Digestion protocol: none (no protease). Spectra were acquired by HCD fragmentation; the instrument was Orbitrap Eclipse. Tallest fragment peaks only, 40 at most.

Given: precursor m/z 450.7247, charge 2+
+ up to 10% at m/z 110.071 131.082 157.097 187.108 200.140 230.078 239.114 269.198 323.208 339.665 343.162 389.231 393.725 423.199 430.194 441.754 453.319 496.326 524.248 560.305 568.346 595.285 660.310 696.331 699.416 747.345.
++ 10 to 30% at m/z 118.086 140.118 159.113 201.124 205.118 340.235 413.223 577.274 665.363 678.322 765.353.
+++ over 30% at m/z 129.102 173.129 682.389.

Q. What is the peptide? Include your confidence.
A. SPTHTATSV
How sure: firm

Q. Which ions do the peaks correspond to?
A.
118.086 → y1
205.118 → y2
423.199 → b4
524.248 → b5
595.285 → b6
696.331 → b7
187.108 → y2-H2O
577.274 → b6-H2O
678.322 → b7-H2O
339.665 → b7-H2O++
765.353 → b8-H2O
157.097 → a2
110.071 → Imm-H

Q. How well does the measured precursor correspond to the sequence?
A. The m/z should be 450.7247 in theory, so the error is 0.0 ppm.

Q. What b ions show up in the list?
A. b4, b5, b6 and b7.

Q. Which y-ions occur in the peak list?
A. y1 and y2.

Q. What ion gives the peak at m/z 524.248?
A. Peak at m/z 524.248, assigned b5: the first 5 residues (SPTHT), charge 1+.